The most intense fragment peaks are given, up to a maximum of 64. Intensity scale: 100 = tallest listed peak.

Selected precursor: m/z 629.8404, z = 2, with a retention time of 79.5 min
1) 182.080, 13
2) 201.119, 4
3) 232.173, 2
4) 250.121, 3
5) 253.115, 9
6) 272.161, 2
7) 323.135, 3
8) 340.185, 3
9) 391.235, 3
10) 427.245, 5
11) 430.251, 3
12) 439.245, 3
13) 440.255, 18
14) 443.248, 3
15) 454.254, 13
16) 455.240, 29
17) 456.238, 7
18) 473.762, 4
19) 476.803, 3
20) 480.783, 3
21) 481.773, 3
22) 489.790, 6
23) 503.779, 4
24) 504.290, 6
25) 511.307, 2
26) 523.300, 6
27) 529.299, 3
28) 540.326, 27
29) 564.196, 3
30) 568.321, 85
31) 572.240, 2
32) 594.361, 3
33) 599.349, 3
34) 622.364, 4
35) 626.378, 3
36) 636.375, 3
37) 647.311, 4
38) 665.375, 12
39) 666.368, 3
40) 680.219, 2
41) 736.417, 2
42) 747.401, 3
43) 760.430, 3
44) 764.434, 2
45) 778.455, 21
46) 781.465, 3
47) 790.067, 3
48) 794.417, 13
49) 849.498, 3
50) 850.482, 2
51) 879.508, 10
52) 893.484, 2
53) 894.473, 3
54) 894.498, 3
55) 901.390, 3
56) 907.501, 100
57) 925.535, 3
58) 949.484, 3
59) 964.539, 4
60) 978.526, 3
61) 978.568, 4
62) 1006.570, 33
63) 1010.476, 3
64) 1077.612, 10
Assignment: LGFHLPLEVAY
Confidence: 99%
Elemental formula: C62H91N13O15; Theoretical neutral mass: 1257.6758 Da; Matched intensity: 67%; Cleavages seen: 7 of 10; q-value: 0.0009; Observed mass: 1257.666 Da; Order taken from the database: L1-H4
What each peak is:
| m/z | ion |
|---|---|
| 182.080 | y(1) |
| 253.115 | y(2) |
| 340.185 | internal PLE |
| 427.245 | a(4) |
| 454.254 | b(8) 2+ |
| 455.240 | b(4) |
| 540.326 | a(5) |
| 568.321 | b(5) |
| 665.375 | b(6) |
| 778.455 | b(7) |
| 879.508 | a(8) |
| 907.501 | b(8) |
| 978.568 | a(9) |
| 1006.570 | b(9) |
| 1077.612 | b(10) |

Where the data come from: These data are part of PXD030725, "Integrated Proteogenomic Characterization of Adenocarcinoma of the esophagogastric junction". The sample derives from Homo sapiens. Sample details: material: esophagogastric junction tissue. Protease used: trypsin. These spectra were measured on autoflex.